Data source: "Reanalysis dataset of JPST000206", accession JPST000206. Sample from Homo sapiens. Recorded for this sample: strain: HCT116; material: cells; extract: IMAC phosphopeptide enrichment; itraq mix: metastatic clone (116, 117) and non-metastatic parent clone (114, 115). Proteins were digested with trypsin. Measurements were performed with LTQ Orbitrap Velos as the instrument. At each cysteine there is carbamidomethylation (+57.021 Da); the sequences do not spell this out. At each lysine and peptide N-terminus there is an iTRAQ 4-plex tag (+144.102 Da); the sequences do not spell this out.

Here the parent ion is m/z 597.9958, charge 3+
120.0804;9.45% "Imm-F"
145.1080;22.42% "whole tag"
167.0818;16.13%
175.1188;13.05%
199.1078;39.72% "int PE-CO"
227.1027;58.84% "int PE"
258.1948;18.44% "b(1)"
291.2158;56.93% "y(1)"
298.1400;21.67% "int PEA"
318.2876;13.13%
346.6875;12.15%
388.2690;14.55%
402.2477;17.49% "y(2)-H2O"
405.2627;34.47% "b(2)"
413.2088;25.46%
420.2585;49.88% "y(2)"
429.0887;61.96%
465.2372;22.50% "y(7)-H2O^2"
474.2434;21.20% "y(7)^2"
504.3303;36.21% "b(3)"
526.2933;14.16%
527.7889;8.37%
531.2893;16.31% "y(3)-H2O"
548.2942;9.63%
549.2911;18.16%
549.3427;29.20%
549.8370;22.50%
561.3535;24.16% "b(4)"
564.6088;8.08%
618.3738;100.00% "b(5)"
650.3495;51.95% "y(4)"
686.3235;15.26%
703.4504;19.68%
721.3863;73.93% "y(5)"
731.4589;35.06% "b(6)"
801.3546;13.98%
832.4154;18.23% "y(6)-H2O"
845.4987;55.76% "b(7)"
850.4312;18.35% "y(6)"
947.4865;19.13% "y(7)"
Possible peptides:
1) IFVGGLNPEATEEK (confidence 99%)
Mods: only the fixed ones
Precursor error: -0.1 ppm
Share of listed intensity explained: 72%
Backbone bonds with an ion: 12 of 13
Neutral mass: 1790.966 Da
Stretches of unproven order: T11-E12